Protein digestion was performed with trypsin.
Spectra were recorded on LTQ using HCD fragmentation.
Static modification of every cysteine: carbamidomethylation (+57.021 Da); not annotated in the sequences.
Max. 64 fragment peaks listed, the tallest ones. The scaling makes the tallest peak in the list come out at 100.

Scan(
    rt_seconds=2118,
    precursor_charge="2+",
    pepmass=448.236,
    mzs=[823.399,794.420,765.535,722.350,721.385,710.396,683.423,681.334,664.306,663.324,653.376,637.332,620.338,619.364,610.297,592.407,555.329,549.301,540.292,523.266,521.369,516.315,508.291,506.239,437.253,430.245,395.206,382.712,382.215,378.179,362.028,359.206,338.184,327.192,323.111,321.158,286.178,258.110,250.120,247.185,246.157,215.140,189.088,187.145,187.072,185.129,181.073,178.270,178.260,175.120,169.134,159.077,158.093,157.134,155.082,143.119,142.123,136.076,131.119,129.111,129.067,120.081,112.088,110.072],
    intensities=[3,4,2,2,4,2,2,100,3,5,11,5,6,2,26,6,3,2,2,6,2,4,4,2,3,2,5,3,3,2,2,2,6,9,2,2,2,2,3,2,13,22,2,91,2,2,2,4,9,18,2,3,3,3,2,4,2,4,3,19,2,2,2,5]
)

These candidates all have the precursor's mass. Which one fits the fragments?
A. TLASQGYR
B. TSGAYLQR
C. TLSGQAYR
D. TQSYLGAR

A. Count the b and y ions that match: 9 for A, 3 for B, 5 for C and 3 for D.

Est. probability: 99%
Fragment ions:
112.088,immonium R-NH3
136.076,immonium Y
157.134,int(LA-CO)
158.093,y1-NH3
159.077,int(AS)
175.120,y1
185.129,int(LA)
187.145,a2
215.140,b2
286.178,b3
321.158,y2-NH3
338.184,y2
378.179,y3-NH3
395.206,y3
506.239,y4-NH3
523.266,y4
610.297,y5
663.324,y6-H2O
664.306,y6-NH3
681.334,y6
794.420,y7
Looks chimeric with: AGEEAVYR [z=2] - b2 129.067, b3 258.110, y3 437.253, y4 508.291, y5 637.332, y7 823.399